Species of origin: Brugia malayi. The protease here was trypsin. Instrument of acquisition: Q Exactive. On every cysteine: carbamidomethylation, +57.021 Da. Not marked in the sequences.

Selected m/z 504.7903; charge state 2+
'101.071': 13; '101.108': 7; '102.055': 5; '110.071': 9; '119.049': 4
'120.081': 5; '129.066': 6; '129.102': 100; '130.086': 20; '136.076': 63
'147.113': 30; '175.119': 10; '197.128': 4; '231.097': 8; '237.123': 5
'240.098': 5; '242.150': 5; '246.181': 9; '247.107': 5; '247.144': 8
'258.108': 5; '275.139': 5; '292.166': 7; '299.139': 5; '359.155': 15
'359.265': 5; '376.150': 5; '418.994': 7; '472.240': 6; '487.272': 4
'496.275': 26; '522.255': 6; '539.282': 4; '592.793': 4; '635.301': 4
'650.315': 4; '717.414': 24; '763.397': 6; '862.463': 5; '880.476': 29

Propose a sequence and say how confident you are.
KYTEQLVK
Posterior probability: 99%

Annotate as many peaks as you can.
101.071 = Imm-Q | 101.108 = a1 | 102.055 = Imm-E | 129.102 = y1-H2O | 130.086 = y1-NH3 | 136.076 = Imm-Y | 147.113 = y1 | 231.097 = TE internal | 240.098 = EQ-H2O internal | 242.150 = QL internal | 246.181 = y2 | 258.108 = EQ internal | 275.139 = b2-NH3 | 292.166 = b2 | 359.155 = TEQ internal | 359.265 = y3 | 472.240 = TEQL internal | 496.275 = precursor-NH3++ | 522.255 = b4 | 650.315 = b5 | 717.414 = y6 | 763.397 = b6 | 862.463 = b7 | 880.476 = y7